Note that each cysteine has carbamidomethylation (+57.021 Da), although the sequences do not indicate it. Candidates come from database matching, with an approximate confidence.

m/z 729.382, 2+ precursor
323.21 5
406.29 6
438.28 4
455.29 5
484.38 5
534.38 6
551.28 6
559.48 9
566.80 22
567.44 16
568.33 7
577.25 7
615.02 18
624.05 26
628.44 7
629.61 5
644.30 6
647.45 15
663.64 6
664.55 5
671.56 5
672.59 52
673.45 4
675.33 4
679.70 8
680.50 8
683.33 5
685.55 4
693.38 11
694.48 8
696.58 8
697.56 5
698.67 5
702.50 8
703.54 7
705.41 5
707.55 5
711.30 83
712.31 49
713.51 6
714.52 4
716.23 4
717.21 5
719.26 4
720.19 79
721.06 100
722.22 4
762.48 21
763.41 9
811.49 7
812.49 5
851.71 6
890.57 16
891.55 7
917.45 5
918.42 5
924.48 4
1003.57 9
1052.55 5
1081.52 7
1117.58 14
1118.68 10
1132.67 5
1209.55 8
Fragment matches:
406.29  y4
534.38  y5
647.45  y6
762.48  y7
890.57  y8
1003.57  y9
1117.58  y10
559.48  y10^2
624.05  y11^2
672.59  y12^2
455.29  b4
568.33  b5
696.58  b6
811.49  b7
924.48  b8
1052.55  b9
615.02  y11-H2O^2
323.21  b3-H2O
438.28  b4-NH3
551.28  b5-NH3
720.19  parent-H2O^2
763.41  y7 M+1
812.49  b7 M+1
891.55  y8 M+1
1118.68  y10 M+1
Top hit: NPENLKDLQSTAK
Confidence in the match: 0.99
Modifications: none
Cleavages seen: 9 of 12
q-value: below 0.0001
Protein match: Coiled-coil domain-containing protein 51 (A0A8W8LXY5)
Position in protein: 240-252
Taxon: Magallana gigas
Precursor neutral mass: 1456.749 Da
Order not fixed by the main ion series: S10-K13

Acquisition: Sample from Magallana gigas. Digestion of the proteins employed trypsin. The fragment scans are low resolution (about ±0.5 m/z).